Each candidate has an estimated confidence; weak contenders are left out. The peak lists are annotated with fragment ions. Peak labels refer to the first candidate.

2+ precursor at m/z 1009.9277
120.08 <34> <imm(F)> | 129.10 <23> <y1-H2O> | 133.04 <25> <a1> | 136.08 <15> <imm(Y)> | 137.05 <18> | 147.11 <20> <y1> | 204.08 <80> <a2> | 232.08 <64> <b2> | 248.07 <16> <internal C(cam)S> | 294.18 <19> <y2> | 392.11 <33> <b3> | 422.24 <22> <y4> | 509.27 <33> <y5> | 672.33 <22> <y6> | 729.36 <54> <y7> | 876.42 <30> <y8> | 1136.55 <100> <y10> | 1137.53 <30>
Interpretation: C(cam)AC(cam)SFQEPYFGYSGAFK - 99%
Mods: carbamidomethylation on C1 and carbamidomethylation on C3
Calculated monoisotopic mass: 2017.8339 Da
Precursor mass error: +3.5 ppm
Explained intensity: 92%
Bonds covered: 10 of 16
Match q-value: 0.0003
Neutral mass: 2017.841 Da
Stretches of unproven order: C1-A2, S4-E7, P8-Y9, G14-A15

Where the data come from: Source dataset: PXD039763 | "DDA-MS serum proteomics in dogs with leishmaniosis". The sample material stems from Canis lupus familiaris. Pooled serum digested with trypsin, optionally ProteoMiner-enriched or SCX-fractionated (100, 200, 400 mM NH4HCO3); iRT peptides added; nanoLC 120 min gradient, Q Exactive Plus DDA Top10. The sample: material: serum; extract: SCX elution 100 mM NH4HCO3. Proteins were cut into peptides with trypsin.